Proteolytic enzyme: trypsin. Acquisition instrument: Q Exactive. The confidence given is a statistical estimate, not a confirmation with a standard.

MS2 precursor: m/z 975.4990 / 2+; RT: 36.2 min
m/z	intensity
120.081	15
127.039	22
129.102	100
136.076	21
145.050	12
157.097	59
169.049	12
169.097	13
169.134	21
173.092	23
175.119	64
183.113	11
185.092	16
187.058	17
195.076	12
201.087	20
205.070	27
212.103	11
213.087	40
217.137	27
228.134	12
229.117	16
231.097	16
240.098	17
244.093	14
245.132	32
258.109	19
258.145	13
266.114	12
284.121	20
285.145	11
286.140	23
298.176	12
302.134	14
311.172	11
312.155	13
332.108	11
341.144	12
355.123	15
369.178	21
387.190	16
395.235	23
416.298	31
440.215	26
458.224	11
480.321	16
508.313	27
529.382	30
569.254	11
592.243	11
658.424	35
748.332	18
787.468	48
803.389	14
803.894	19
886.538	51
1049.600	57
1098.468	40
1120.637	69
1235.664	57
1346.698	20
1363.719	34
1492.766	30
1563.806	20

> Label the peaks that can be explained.
175.119: y1+ +R | 416.298: y3+ +IK | 529.382: y4+ +I | 658.424: y5+ +E | 787.468: y6+ +E | 886.538: y7+ +V | 1049.600: y8+ +Y | 1120.637: y9+ +A | 1235.664: y10+ +D | 1363.719: y11+ +Q | 1492.766: y12+ +E | 1563.806: y13+ +A | 157.097: b2+ +GV | 286.140: b3+ +E | 387.190: b4+ +T | 458.224: b5+ +A | 1346.698: y11-NH3+ | 369.178: b4-H2O+ | 440.215: b5-H2O+ | 569.254: b6-H2O+ | 129.102: a2+ | 258.145: a3+ | 173.092: int TA | 201.087: int AE | 213.087: int ET-H2O | 229.117: int VE | 231.097: int ET | 240.098: int EQ-H2O | 244.093: int QD | 258.109: int EQ | 302.134: int ETA | 136.076: Y immonium

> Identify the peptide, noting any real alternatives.
* GVETAEQDAYVEEIIKR, probability 0.99